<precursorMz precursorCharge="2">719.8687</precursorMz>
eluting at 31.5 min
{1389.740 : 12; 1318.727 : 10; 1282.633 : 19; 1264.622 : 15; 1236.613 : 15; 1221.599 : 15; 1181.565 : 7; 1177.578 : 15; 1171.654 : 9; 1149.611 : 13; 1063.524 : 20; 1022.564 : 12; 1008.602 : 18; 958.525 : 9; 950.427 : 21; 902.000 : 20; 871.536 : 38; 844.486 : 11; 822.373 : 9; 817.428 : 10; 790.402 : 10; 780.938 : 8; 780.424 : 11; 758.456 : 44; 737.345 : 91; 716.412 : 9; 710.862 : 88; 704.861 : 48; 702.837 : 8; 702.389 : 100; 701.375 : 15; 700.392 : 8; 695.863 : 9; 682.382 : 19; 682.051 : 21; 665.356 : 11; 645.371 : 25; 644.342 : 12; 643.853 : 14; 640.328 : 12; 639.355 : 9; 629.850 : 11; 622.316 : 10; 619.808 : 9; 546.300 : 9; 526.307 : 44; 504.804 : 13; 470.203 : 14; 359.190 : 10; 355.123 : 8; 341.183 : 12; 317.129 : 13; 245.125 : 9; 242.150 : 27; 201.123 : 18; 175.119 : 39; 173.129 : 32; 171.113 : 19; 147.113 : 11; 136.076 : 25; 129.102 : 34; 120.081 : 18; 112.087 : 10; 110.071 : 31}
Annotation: none
Best hit: unknown

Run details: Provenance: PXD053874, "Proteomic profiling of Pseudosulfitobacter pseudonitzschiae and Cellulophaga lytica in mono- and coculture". The study covers Cellulophaga lytica and Pseudosulfitobacter pseudonitzschiae. The sample: material: cells from agar colonies; medium: RMAR agar (1.2% agar). Enzymatic digestion was performed using trypsin. Fragmentation: HCD; instrument: Orbitrap Exploris 480.